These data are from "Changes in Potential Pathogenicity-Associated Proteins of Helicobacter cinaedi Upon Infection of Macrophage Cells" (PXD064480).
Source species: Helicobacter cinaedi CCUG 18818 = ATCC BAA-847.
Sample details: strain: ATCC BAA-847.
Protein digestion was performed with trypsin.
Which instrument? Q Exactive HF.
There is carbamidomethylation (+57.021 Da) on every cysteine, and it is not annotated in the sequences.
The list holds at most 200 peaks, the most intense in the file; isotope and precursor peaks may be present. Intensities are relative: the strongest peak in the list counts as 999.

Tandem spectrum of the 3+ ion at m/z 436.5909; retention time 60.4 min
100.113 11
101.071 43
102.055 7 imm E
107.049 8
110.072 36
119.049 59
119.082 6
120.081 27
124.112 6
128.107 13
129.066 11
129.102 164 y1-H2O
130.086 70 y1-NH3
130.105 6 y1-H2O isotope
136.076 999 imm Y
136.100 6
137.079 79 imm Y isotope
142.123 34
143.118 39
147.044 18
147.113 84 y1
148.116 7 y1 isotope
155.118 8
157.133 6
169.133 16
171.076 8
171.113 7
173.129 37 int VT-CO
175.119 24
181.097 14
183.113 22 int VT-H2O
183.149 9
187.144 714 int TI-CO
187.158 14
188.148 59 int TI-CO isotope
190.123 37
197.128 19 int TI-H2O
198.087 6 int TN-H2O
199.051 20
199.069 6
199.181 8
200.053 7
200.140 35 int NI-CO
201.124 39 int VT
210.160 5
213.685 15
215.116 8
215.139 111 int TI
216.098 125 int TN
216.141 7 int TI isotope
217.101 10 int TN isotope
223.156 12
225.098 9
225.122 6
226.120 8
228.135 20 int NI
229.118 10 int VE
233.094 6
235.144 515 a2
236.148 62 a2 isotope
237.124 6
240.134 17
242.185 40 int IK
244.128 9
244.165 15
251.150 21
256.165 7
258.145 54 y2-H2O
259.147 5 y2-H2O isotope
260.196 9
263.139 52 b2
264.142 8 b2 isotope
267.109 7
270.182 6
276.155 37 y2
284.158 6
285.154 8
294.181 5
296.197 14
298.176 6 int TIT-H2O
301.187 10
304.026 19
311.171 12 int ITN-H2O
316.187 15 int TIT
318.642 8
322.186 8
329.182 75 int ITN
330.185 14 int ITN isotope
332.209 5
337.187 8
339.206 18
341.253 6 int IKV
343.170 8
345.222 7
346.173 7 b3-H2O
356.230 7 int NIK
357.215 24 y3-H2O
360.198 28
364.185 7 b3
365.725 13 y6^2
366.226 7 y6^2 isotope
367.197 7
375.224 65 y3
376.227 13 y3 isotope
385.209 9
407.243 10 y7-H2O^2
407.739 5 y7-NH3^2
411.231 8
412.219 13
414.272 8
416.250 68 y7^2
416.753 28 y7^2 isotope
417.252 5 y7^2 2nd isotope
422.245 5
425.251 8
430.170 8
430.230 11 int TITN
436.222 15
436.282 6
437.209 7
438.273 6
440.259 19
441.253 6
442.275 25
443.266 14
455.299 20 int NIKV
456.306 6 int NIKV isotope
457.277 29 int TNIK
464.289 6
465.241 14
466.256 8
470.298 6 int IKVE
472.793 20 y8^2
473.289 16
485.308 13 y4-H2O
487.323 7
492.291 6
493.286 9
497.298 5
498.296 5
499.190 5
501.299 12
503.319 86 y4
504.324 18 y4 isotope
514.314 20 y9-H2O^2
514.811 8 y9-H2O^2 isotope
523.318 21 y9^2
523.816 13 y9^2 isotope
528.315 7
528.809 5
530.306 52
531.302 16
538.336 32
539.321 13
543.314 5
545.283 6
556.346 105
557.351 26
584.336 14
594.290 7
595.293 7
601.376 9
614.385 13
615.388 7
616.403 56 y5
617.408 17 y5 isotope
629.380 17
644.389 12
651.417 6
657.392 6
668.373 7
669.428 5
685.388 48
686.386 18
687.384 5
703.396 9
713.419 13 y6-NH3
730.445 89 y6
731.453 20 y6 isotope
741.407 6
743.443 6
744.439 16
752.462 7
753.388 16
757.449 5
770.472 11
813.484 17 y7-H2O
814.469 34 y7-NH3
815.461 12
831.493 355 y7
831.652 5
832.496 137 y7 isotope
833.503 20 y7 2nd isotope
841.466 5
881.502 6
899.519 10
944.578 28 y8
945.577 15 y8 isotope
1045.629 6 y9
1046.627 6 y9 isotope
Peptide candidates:
1) YVTITNIKVEK | 99%
Modified residues: none
Chemical formula: C60H102N14O18
Precursor error: +0.9 ppm
Matched intensity: 75%
Backbone bonds with an ion: 9 of 10
From protein: Periplasmic protein (HCBAA847_2177, A0AAI8MKV1)
Taxon: Helicobacter cinaedi
Observed mass: 1306.751 Da